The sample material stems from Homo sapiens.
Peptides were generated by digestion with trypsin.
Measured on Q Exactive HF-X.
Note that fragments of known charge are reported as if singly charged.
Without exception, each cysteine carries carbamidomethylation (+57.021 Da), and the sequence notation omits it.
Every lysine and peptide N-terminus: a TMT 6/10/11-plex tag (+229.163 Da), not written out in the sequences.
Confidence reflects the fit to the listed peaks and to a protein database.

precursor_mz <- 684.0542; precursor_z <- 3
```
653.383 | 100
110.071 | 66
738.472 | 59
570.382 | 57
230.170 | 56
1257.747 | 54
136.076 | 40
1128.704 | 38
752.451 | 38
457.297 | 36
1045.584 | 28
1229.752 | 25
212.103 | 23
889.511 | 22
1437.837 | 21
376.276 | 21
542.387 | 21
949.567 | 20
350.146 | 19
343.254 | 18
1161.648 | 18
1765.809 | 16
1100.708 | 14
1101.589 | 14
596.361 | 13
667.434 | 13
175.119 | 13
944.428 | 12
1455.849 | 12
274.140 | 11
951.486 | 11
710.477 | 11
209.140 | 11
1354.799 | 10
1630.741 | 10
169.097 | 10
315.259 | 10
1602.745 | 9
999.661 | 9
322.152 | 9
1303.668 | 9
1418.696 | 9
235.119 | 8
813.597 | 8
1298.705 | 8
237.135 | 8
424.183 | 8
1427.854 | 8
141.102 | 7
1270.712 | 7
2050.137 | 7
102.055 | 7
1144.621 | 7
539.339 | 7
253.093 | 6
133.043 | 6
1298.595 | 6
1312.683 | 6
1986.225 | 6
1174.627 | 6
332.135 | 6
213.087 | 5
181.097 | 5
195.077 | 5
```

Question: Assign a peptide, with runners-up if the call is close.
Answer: INLPAPNPDHVGGYK (secure)

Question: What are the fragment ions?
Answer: 110.071 imm H; 136.076 imm Y; 141.102 internal-PA-CO; 169.097 internal-PA; 209.140 internal-HV-CO; 212.103 internal-PN; 213.087 internal-PD; 230.170 whole tag; 237.135 internal-HV; 253.093 internal-DH; 315.259 a1; 343.254 b1; 350.146 internal-PDH; 376.276 y1; 424.183 internal-PNPD; 457.297 b2; 539.339 y2; 542.387 a3; 570.382 b3; 596.361 y3; 653.383 y4; 667.434 b4; 710.477 a5; 738.472 b5; 752.451 y5; 889.511 y6; 949.567 b7; 1101.589 y8; 1144.621 b9-NH3; 1161.648 b9; 1270.712 a10; 1298.705 b10; 1312.683 y10; 2050.137 p

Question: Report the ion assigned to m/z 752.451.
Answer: What appears at m/z 752.451 is y5, namely the last 5 residues (VGGYK), charge 1+.